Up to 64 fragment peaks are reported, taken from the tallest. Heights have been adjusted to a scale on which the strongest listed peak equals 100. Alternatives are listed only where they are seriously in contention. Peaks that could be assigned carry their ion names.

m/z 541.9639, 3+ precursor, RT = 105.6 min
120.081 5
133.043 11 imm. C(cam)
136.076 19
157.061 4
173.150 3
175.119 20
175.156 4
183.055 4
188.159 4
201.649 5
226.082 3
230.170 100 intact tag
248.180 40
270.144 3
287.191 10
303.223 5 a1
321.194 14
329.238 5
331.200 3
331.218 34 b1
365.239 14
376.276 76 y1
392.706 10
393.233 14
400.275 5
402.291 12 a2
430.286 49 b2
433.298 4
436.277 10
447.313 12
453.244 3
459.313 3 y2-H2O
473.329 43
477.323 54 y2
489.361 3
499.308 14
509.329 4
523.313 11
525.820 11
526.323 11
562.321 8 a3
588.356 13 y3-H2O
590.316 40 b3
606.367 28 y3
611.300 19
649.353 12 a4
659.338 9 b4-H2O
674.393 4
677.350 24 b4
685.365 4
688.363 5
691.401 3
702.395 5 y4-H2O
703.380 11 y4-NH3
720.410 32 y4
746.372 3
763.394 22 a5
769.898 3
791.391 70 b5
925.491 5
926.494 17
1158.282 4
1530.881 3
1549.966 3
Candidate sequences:
1. (+229.16)-TVC(+57.02)SNINETK(+229.16) (very strong)
Modifications: a TMT 6/10/11-plex tag on the N-terminus, carbamidomethylation on C3 and a TMT 6/10/11-plex tag on K10
Elemental formula: C62[13C]8H120N16[15N]2O23S
Precursor error: -0.3 ppm
Share of listed intensity explained: 61%
Backbone bonds with an ion: 9 of 9
Protein: Phosphatidylinositol 3,4,5-trisphosphate-dependent Rac exchanger 1 protein (PREX1, Q8TCU6)
Residues: 232-241
Species: Homo sapiens

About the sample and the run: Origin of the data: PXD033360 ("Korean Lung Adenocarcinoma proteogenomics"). This sample is of Homo sapiens origin. Enzyme: trypsin. Acquired on Q Exactive with HCD.